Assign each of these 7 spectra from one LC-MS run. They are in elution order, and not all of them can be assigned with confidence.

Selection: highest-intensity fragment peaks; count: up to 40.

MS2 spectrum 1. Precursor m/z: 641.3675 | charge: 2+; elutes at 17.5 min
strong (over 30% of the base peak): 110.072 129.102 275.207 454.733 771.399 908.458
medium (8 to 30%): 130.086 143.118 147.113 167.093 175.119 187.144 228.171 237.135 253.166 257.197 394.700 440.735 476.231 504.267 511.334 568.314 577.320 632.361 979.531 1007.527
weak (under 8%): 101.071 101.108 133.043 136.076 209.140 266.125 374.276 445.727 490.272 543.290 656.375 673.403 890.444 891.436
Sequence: [Carbamidomethyl]-LRSEIDHVKK
Probability: 55%
Lower-ranked matches: LRSE[Carbamidomethyl]IDHVKK 5%
These differ only in where the modification sits.
Ion assignments (best match):
147.113	y(1)
275.207	y(2)
374.276	y(3)
511.334	y(4)
543.290	b(4)
656.375	b(5)
771.399	b(6)
908.458	b(7)
454.733	b(7)^2
1007.527	b(8)
504.267	b(8)^2
568.314	b(9)^2
129.102	y(1)-H2O
130.086	y(1)-NH3
257.197	y(2)-H2O
890.444	b(7)-H2O
891.436	b(7)-NH3
445.727	b(7)-H2O^2
143.118	a(1)
979.531	a(8)
632.361	p-H2O^2
209.140	internal HV-CO
228.171	internal VK
237.135	internal HV
101.108	immonium K
110.072	immonium H

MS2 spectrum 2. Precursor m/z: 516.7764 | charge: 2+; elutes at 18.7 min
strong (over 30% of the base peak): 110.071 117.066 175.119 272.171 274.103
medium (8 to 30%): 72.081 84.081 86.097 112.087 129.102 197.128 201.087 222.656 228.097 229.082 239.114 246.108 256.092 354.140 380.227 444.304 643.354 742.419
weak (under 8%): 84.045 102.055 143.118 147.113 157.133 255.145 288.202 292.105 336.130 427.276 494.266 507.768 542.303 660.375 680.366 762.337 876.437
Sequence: [Carbamidomethyl]-SEVTDLRR
Probability: 70%
Ion assignments:
175.119	y(1)
444.304	y(3)
660.375	y(5)
380.227	y(6)^2
274.103	b(2)
427.276	y(3)-NH3
542.303	y(4)-NH3
643.354	y(5)-NH3
742.419	y(6)-NH3
256.092	b(2)-H2O
117.066	a(1)
246.108	a(2)
507.768	p-H2O^2
72.081	immonium V
84.045	immonium E-H2O
86.097	immonium L/I
102.055	immonium E
112.087	immonium R-NH3

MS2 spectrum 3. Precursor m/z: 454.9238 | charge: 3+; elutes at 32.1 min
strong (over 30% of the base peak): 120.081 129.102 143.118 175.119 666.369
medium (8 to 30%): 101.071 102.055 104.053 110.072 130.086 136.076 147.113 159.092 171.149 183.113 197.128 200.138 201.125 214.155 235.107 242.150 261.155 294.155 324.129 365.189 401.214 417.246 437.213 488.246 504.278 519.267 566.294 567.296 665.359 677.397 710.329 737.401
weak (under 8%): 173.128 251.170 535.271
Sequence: [Carbamidomethyl]-VHAPGLNLSGVGGK
Probability: 60%
Lower-ranked matches: VH[Carbamidomethyl]APGLNLSGVGGK 15%
These differ only in where the modification sits.
Ion assignments (best match):
147.113	y(1)
261.155	y(3)
417.246	y(5)
504.278	y(6)
294.155	b(2)
365.189	b(3)
519.267	b(5)
130.086	y(1)-NH3
129.102	a(1)
110.072	immonium H

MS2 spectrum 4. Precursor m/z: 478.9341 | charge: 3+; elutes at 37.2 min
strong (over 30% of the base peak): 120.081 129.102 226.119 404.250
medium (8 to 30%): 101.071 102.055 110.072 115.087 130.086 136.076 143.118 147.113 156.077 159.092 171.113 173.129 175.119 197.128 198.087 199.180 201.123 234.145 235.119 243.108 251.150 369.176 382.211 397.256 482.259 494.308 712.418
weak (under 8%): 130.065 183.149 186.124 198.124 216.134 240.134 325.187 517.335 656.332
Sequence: [Carbamidomethyl]-ANPQVGVAFPHIK
Probability: 40%
Ion assignments:
147.113	y(1)
397.256	y(3)
494.308	y(4)
712.418	y(6)
243.108	b(2)
129.102	y(1)-H2O
130.086	y(1)-NH3
101.071	a(1)
325.187	internal PQV
382.211	internal PQVG
110.072	immonium H
120.081	immonium F

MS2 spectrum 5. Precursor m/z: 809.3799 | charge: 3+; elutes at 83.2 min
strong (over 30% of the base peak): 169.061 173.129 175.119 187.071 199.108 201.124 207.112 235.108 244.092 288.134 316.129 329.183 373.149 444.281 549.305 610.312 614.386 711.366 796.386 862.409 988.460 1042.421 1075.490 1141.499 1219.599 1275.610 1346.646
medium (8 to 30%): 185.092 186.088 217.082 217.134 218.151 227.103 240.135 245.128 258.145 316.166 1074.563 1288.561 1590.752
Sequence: QDRGEFSASPMLKSGMSPEQSR with an M+1 precursor
Probability: 30%
Ion assignments:
175.119	y(1)
1219.599	y(11)
610.312	y(11)^2
244.092	b(2)
1075.490	b(10)
796.386	b(15)^2
245.128	y(2)-NH3

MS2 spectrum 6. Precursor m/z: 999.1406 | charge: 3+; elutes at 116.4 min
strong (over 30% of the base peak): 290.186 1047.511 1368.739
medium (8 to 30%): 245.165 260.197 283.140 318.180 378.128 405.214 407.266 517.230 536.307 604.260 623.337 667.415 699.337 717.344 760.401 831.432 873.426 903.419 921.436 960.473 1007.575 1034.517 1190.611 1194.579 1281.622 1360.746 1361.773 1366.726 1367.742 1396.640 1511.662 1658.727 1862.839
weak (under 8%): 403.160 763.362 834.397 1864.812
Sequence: [Carbamidomethyl]-FISDKDASIVGFFDDSFSEAHSEFLK
Probability: 75%
Ion assignments:
260.197	y(2)
407.266	y(3)
536.307	y(4)
623.337	y(5)
760.401	y(6)
831.432	y(7)
960.473	y(8)
1047.511	y(9)
1194.579	y(10)
1281.622	y(11)
1396.640	y(12)
1511.662	y(13)
1658.727	y(14)
903.419	y(15)^2
1862.839	y(16)
318.180	b(2)
405.214	b(3)
763.362	b(6)
834.397	b(7)
921.436	b(8)
1034.517	b(9)
1190.611	b(11)
290.186	a(2)
378.128	internal FDD

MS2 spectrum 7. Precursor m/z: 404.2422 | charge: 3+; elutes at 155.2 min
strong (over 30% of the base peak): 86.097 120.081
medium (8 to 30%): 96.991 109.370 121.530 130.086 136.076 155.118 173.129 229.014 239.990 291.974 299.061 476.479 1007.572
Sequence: QAARRLELPR with an M+1 precursor
Probability: 50%
Lower-ranked matches: Q[Deamidated]AARRLELPR 5%
The extra dalton could be deamidation or an isotope peak.
Ion assignments (best match):
86.097	immonium L/I

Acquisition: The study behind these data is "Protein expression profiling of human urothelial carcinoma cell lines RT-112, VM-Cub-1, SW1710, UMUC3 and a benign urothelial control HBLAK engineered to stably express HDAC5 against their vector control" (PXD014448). Sample organism: Homo sapiens. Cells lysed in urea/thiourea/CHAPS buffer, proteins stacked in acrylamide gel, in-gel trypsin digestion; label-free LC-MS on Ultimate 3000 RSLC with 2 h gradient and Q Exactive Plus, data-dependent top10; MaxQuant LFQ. Recorded for this sample: strain: VM-CUB-1; material: cultured cells; genotype: empty vector control; health: urothelial carcinoma; medium: DMEM GlutaMAX with 10% fetal calf serum. The enzyme used for digestion was trypsin. Note that fragmentation was by HCD.